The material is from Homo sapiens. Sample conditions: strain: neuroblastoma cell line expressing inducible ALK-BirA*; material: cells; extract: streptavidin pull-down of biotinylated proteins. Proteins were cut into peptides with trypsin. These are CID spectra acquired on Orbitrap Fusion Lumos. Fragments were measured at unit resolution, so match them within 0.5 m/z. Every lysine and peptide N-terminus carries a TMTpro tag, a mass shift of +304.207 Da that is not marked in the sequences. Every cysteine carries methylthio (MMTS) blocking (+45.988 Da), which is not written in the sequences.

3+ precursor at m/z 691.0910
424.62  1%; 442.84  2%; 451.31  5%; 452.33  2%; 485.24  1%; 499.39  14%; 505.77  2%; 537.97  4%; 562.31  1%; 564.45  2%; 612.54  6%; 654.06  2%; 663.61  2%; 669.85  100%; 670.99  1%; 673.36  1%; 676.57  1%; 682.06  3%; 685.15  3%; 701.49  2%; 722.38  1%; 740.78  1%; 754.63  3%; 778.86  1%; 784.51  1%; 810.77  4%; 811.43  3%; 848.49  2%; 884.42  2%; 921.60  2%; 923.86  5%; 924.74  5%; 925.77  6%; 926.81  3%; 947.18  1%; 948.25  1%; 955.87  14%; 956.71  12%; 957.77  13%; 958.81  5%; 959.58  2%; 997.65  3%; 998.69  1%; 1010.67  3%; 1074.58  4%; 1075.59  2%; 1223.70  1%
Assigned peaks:
m/z 451.31: y1
m/z 564.45: y2
m/z 701.49: y3
m/z 848.49: y4
m/z 1074.58: y6
m/z 537.97: y6++
m/z 442.84: b2++
m/z 997.65: b3
m/z 499.39: b3++
m/z 612.54: b5++
m/z 754.63: b7++
m/z 685.15: p-H2O+++
m/z 998.69: b3 M+1
m/z 1075.59: y6 M+1
Assignment: FKIPEM(ox)HLK
Probability: 0.99
Not ruled out: none in contention
Molecular formula: C78[13C]21H162N16[15N]6O22S
Theoretical neutral mass: 2070.2481 Da
Precursor mass error: +1.5 ppm
Explained intensity: 21%
Protein match: Neuroblast differentiation-associated protein AHNAK (AHNAK, Q09666)
Residues: 3733-3741
Species: Homo sapiens